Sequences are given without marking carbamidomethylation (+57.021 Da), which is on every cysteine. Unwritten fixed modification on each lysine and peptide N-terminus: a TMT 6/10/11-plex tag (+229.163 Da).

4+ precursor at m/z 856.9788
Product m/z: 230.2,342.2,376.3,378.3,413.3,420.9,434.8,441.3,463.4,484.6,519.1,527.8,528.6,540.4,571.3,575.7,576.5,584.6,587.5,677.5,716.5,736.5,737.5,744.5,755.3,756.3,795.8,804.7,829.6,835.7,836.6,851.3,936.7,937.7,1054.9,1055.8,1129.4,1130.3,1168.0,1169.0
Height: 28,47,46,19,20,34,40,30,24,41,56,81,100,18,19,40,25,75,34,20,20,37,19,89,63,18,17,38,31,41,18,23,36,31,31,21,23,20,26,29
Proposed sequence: KPALVSIPEDVVQAEAGGMHTVCLSK with an M+1 precursor, probability 0.90
Chemical formula: C142[13C]12H258N35[15N]3O44S2
Theoretical neutral mass: 3422.8874 Da
Intensity explained: 48%
Protein: Regulator of chromosome condensation (RCC1, P18754)
Protein's organism: Homo sapiens
Order not fixed by the main ion series: P2-A3, P8-V11, V12-H20
Annotated peaks:
376.3 y1
463.4 y2
576.5 y3
736.5 y4
835.7 y5
936.7 y6
1129.4 y19++
587.5 b1
378.3 b3++
434.8 b4++
484.6 b5++
1054.9 b6
527.8 b6++
1168.0 b7
584.6 b7++
804.7 b11++
795.8 y13++ or b11-H2O++
737.5 y4 isotope
836.6 y5 isotope
1055.8 b6 isotope

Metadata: Organism(s): Homo sapiens. The proteins were cleaved with trypsin. MS/MS on Orbitrap Fusion, fragmentation by HCD. MS2 resolution: low (0.5 m/z tolerance).